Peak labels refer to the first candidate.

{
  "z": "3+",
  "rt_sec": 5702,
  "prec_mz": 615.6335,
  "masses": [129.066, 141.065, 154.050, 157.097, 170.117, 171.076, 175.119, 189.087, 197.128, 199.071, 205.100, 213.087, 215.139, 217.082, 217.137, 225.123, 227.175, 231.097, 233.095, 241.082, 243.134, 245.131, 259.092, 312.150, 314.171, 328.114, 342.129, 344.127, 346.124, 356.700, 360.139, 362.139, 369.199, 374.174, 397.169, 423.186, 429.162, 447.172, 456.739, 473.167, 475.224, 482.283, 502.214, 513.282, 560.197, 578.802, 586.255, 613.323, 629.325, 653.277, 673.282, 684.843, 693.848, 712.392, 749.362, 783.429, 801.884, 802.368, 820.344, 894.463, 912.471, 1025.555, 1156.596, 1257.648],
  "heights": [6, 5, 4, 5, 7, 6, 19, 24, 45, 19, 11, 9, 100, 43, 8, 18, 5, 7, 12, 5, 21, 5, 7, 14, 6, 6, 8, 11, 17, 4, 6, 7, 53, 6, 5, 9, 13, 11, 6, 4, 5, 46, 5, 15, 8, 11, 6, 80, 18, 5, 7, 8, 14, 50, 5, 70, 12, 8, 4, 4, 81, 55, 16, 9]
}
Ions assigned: {"175.119": "y(1)", "369.199": "y(3)", "482.283": "y(4)", "613.323": "y(5)", "712.392": "y(6)", "356.700": "y(6)²⁺", "783.429": "y(7)", "912.471": "y(8)", "456.739": "y(8)²⁺", "1025.555": "y(9)", "513.282": "y(9)²⁺", "1156.596": "y(10)", "578.802": "y(10)²⁺", "1257.648": "y(11)", "629.325": "y(11)²⁺", "693.848": "y(12)²⁺", "801.884": "y(14)²⁺", "243.134": "b(2)", "820.344": "b(7)", "894.463": "y(8)-H2O", "684.843": "y(12)-H2O²⁺", "749.362": "y(13)-H2O²⁺", "225.123": "b(2)-H2O", "215.139": "a(2)", "189.087": "SE-CO internal", "199.071": "SE-H2O internal", "205.100": "TM-CO internal", "213.087": "ET-H2O internal", "217.082": "SE internal", "217.137": "ML-CO internal", "231.097": "ET internal", "233.095": "TM internal", "241.082": "EE-H2O internal", "245.131": "ML internal", "259.092": "EE internal", "314.171": "LEA internal", "328.114": "SEE-H2O internal", "342.129": "EET-H2O internal", "344.127": "ETM-H2O internal", "346.124": "SEE internal", "360.139": "EET internal", "362.139": "ETM internal", "374.174": "MLE internal", "447.172": "SEET internal", "475.224": "ETML internal"}
Peptide candidates:
#1 ELSEETMLEAVMLGHR	0.99
PTMs: none
Molecular formula: C77H129N21O27S2
Calculated monoisotopic mass: 1843.8808 Da
Error: -1.2 ppm
Cleavages seen: 12 of 15
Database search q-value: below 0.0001
Measured neutral mass: 1843.879 Da

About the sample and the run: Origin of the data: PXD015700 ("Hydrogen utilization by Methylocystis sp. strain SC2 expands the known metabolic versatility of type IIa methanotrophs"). The analysed material came from Methylocystis hydrogenophila. Experimental condition: strain: SC2; material: cells. Digestion was done with trypsin. MS instrument: Q Exactive.